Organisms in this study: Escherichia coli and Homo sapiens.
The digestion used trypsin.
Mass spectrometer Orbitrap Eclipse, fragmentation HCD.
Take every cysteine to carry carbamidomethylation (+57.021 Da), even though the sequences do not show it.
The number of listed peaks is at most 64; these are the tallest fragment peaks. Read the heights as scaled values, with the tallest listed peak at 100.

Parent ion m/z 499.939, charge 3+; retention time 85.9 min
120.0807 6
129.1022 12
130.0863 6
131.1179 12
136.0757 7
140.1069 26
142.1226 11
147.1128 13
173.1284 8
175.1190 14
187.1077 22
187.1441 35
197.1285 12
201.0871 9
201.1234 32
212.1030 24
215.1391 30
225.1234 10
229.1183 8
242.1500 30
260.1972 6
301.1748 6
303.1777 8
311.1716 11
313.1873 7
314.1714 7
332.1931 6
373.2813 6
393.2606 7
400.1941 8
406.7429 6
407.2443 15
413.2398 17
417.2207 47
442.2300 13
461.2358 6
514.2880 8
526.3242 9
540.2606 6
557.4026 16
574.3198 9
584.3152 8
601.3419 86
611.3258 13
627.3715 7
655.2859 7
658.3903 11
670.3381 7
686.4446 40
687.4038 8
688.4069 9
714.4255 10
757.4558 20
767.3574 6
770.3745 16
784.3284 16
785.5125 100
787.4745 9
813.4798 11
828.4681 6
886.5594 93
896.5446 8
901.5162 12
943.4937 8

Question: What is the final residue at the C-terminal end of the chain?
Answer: That is arginine (R).

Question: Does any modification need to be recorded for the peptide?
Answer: Yes, record propionylation on K9.

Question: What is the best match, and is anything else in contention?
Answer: LQAEIDNIK[Propionyl]NQR (0.90)

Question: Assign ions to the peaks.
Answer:
y1 175.1190
b2-NH3 225.1234
b2 242.1500
y4++ 301.1748
y2 303.1777
b3 313.1873
internal AEI 314.1714
y3-NH3 400.1941
y3 417.2207
b4 442.2300
y4-NH3 584.3152
y4 601.3419
b6 670.3381
y5 714.4255
b7-NH3 767.3574
y6 828.4681
y7 943.4937